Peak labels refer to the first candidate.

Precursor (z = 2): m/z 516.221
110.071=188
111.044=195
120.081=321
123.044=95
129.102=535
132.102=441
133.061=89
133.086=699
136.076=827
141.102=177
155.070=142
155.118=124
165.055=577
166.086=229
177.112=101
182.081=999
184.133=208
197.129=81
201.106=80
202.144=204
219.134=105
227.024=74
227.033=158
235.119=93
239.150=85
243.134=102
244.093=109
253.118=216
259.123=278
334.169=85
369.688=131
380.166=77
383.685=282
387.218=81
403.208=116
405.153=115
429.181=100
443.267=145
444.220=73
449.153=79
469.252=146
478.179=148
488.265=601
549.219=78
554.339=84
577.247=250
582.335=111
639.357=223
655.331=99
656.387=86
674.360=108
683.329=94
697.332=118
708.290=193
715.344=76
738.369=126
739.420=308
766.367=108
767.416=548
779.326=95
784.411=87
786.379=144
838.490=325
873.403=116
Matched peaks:
- 182.081: y(1)
- 253.118: y(2)
- 478.179: b(4)
- 577.247: b(5)
- 708.290: b(6)
- 779.326: b(7)
- 449.153: internal MCDV
- 136.076: immonium Y
Suggested sequence: KMCDVMAAY - secure, 99%
Formula: C43H70N10O13S3
Theoretical neutral mass: 1030.4286 Da
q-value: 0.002
Likely also present: RPSQLGQVF, 2+, precursor 516.29. Ions: y(1) 166.086, b(4) 469.252, b(5) 582.335, b(6) 639.357, b(7) 767.416

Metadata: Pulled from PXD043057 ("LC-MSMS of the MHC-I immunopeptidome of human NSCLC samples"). Sample from Homo sapiens. Recorded for this sample: material: lung tumor tissue; clinical group: non-small cell lung carcinoma; extract: MHC class I immunoprecipitation (W6/32), eluted peptides. The experiment did not involve protease digestion of the sample. The instrument in this experiment was orbitrap.